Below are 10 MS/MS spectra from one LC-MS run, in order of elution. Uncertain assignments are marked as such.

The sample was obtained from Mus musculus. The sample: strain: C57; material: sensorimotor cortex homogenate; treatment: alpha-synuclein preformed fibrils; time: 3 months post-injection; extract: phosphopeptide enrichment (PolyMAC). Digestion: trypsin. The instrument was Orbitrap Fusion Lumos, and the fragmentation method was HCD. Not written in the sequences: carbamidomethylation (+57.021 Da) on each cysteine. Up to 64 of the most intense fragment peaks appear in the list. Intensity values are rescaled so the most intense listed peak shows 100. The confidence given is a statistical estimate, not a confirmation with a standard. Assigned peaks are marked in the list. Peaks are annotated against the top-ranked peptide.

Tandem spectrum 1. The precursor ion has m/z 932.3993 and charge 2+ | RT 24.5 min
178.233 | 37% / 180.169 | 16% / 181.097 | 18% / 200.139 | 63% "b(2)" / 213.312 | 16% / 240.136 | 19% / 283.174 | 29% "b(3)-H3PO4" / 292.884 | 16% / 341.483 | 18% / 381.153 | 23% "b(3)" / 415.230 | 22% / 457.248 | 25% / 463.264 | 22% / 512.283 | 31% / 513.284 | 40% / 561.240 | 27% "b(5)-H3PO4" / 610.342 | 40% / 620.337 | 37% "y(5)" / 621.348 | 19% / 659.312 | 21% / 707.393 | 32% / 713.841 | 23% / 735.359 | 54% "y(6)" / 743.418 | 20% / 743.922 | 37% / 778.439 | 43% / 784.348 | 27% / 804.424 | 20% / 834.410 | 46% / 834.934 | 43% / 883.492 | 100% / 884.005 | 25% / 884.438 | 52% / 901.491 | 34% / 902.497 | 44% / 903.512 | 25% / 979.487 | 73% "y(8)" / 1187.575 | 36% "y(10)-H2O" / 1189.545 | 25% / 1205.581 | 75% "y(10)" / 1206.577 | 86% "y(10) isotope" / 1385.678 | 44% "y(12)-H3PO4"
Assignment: AKT[Phospho]PT[Phospho]PEPFDSETRK (prob. 0.90)
Explained intensity: 36% | Bond coverage: 6 of 14 | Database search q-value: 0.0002 | Neutral mass: 1862.784 Da

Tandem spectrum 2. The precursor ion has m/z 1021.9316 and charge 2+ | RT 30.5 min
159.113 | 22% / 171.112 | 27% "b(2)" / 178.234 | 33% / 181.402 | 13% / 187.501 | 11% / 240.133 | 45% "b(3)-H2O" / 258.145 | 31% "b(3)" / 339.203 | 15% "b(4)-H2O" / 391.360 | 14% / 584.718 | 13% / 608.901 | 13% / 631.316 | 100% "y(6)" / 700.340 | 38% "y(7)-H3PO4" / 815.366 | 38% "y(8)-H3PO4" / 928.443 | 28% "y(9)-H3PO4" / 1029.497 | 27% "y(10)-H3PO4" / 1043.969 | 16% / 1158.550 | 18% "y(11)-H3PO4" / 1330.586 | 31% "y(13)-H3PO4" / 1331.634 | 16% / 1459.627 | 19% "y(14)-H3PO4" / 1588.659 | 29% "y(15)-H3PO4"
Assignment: VASVEEGDETLDS[Phospho]PGSQSR (prob. 0.98)
Explained intensity: 75% | Bond coverage: 3 of 18 | Neutral mass: 2041.849 Da

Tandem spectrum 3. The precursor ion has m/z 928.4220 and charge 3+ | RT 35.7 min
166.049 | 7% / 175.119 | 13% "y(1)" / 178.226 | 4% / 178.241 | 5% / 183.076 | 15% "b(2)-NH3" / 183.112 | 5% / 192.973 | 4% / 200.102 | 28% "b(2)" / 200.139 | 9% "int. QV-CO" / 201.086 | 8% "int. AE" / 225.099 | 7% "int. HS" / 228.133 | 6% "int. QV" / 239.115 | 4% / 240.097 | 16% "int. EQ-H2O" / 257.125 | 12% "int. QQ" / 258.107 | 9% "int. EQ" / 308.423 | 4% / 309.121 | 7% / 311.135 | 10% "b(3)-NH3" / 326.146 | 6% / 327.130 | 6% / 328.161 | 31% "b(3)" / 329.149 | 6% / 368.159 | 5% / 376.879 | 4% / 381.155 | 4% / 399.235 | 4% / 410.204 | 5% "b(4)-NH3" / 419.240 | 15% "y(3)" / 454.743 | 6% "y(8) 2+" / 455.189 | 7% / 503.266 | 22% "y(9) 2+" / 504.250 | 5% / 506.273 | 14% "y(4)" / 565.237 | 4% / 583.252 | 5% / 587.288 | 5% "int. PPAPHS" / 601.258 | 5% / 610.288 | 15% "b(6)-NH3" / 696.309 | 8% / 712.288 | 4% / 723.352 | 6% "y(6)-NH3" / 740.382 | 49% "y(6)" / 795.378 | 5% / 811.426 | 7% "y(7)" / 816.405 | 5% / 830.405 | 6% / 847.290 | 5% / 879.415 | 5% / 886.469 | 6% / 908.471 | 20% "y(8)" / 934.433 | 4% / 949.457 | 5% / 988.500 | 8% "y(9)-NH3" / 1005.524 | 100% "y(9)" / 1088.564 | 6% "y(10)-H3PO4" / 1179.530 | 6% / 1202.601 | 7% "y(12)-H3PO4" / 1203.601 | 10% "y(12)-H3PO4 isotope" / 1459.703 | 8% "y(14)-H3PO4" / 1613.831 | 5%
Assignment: AQQVAEQQSQQEQGGT[Phospho]PPAPHSPFR (prob. 0.98)
Explained intensity: 74% | Bond coverage: 9 of 24 | Neutral mass: 2782.244 Da

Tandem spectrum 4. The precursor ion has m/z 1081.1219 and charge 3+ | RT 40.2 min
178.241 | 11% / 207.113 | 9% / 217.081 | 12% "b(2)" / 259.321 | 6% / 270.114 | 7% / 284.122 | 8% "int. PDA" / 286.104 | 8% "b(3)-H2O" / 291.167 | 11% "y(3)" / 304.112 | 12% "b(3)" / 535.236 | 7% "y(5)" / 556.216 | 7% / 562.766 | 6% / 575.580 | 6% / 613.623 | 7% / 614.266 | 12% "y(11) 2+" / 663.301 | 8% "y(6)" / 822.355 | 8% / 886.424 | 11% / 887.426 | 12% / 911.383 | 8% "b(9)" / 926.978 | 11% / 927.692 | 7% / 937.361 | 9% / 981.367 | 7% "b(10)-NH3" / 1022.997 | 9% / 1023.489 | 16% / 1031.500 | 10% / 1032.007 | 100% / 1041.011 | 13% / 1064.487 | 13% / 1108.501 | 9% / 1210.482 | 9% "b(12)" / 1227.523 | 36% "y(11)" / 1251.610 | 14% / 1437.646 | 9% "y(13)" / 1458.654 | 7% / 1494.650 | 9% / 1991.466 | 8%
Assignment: TDSFSNTASSPDATS[Phospho]PTGPLPSDQHQEDSGK (prob. 0.40) / TDSFSNTASS[Phospho]PDATSPTGPLPSDQHQEDSGK (prob. 0.15) / TDSFSNTAS[Phospho]SPDATSPTGPLPSDQHQEDSGK (prob. 0.10) / TDSFSNTASSPDAT[Phospho]SPTGPLPSDQHQEDSGK (prob. 0.05)
The peaks do not settle the modification site.
Neutral mass: 3240.344 Da

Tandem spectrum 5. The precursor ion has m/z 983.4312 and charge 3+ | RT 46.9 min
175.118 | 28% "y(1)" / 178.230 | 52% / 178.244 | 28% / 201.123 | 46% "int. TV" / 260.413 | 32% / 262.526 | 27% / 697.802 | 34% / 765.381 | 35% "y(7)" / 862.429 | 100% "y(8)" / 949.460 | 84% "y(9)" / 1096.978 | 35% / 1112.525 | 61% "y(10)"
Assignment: YKAQPAPPELNSES[Phospho]EDYSPSSSETVR (prob. 0.30) / YKAQPAPPELNS[Phospho]ESEDYSPSSSETVR (prob. 0.25)
The peaks do not settle the modification site.
Neutral mass: 2947.272 Da

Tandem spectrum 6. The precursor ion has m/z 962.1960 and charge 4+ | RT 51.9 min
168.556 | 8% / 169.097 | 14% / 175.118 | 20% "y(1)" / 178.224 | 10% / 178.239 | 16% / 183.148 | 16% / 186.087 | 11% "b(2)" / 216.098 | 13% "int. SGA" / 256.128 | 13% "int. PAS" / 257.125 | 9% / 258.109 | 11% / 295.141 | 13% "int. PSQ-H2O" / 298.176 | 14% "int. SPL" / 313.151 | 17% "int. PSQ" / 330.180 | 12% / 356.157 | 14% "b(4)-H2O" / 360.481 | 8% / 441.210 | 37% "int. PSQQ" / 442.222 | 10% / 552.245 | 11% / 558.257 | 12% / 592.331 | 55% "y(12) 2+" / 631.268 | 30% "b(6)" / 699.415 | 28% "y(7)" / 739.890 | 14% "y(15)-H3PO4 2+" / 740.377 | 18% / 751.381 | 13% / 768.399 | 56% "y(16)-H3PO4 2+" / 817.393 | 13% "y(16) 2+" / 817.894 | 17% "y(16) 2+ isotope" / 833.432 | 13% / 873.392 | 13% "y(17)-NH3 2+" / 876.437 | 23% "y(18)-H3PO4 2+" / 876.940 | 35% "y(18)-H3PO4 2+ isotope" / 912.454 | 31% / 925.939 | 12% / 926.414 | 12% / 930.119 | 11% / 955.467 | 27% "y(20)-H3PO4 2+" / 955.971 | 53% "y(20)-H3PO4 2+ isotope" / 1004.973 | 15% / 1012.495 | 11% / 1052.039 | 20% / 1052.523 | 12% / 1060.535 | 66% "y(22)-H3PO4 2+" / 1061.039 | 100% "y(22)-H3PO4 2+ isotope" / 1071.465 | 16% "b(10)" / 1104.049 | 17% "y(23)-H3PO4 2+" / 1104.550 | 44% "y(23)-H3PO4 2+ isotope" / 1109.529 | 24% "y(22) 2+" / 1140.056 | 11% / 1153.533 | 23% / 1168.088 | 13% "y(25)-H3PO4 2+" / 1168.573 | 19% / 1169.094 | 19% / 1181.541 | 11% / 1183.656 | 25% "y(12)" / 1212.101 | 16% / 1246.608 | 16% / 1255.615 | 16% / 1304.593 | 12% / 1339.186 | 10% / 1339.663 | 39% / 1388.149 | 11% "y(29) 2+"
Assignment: ANSTQEPSQQPASSGASPLSASEGPES[Phospho]PGSSRPSVAGLR (prob. 0.90)
Explained intensity: 63% | Bond coverage: 8 of 38 | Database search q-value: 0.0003 | Neutral mass: 3844.755 Da

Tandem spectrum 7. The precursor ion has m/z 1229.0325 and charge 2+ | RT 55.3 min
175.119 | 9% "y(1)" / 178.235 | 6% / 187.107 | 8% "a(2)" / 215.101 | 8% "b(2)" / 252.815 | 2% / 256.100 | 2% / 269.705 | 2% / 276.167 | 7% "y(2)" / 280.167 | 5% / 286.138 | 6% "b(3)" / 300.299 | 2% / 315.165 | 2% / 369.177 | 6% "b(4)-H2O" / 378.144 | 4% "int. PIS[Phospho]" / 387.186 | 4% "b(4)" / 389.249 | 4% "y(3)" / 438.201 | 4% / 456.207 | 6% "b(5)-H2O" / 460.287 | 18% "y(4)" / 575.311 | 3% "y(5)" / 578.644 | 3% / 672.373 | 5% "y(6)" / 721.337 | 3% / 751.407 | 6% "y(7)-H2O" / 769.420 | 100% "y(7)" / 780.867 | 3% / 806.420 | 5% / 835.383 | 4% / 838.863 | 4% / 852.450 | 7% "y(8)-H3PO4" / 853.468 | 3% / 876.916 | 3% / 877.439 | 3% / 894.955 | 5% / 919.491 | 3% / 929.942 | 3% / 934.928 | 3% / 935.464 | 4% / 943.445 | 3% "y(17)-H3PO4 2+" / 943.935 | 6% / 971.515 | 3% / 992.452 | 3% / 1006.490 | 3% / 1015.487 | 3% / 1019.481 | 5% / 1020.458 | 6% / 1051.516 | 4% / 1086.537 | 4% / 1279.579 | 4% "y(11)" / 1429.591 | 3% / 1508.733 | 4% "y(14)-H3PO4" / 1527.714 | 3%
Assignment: DVATSPIS[Phospho]PTENNTT[Phospho]PPDALTR (prob. 0.45) / DVATS[Phospho]PISPTENNTT[Phospho]PPDALTR (prob. 0.35) / DVATS[Phospho]PIS[Phospho]PTENNTTPPDALTR (prob. 0.05)
The peaks do not settle the modification site.
Neutral mass: 2456.050 Da

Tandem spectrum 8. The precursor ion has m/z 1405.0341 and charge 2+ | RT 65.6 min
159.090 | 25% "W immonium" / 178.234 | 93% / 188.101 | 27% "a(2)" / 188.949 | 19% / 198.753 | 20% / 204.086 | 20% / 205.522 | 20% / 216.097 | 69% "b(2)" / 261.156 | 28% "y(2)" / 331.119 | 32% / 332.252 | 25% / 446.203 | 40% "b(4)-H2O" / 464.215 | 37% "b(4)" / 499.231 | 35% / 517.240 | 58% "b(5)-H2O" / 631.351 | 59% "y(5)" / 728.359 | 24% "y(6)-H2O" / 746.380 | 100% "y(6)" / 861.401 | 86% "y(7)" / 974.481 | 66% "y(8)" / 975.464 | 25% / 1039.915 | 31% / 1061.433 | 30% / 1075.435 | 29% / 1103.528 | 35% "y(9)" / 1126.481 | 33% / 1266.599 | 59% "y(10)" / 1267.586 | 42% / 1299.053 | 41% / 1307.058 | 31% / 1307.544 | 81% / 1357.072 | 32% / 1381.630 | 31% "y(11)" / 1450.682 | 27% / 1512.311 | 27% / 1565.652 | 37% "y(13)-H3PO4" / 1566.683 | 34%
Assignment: NTFTAWS[Phospho]EEDS[Phospho]DYEIDDRDVNK (prob. 0.80) / NTFT[Phospho]AWSEEDS[Phospho]DYEIDDRDVNK (prob. 0.15)
The peaks do not settle the modification site.
Neutral mass: 2808.054 Da

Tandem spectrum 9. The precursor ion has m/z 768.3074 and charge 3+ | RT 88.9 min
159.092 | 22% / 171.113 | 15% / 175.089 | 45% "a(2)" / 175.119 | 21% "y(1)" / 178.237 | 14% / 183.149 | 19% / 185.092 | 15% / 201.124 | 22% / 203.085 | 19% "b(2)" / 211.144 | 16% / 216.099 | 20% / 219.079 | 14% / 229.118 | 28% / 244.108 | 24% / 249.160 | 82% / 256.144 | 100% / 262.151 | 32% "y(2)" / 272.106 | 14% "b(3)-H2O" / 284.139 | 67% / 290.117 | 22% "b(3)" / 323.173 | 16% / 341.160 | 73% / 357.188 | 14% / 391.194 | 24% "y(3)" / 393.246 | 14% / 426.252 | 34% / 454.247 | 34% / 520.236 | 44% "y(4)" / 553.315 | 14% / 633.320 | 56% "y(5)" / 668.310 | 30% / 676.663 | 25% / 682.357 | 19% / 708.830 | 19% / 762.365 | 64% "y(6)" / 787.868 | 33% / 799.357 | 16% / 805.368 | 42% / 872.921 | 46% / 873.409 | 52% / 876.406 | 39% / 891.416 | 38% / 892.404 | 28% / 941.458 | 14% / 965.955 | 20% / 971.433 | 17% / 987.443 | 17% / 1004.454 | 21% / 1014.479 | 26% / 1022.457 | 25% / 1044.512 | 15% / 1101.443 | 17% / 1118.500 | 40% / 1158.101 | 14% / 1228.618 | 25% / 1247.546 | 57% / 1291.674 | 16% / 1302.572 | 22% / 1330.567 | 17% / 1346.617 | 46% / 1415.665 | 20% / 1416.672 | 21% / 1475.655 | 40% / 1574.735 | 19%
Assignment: AMSMAS[Phospho]ILT[Phospho]NTMEELEESR (prob. 0.55) / AMSMAS[Phospho]ILTNT[Phospho]MEELEESR (prob. 0.20) / AMSMASILT[Phospho]NT[Phospho]MEELEESR (prob. 0.10)
The peaks do not settle the modification site.
Neutral mass: 2301.900 Da
Likely interfering peptide: LYPWGIVEVENQAHCDFVK (3+), giving y(5) 668.310, y(6) 805.368, y(7) 876.406, y(9) 1118.500, y(10) 1247.546, y(11) 1346.617, y(12) 1475.655, y(13) 1574.735

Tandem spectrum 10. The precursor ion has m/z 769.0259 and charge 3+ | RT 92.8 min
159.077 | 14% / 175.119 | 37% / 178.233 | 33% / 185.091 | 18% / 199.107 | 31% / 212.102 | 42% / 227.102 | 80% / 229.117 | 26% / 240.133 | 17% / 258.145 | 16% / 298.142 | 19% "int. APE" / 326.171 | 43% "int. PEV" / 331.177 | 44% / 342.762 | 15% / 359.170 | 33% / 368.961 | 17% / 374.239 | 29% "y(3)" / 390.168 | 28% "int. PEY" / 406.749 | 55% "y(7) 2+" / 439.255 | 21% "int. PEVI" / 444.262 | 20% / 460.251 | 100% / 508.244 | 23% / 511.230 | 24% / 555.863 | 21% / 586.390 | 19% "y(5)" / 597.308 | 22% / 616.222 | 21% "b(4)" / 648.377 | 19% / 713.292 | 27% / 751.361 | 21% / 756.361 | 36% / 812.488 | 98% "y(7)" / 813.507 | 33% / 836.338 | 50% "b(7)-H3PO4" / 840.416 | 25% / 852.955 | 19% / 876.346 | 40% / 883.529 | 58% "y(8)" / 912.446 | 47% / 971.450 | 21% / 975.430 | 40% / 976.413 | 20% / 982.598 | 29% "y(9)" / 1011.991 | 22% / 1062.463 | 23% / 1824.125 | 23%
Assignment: T[Phospho]WTFCGTPEYVAPEVILNK (prob. 0.70) / TWTFCGT[Phospho]PEYVAPEVILNK (prob. 0.10) / TWT[Phospho]FCGTPEYVAPEVILNK (prob. 0.05)
The peaks do not settle the modification site.
Neutral mass: 2304.056 Da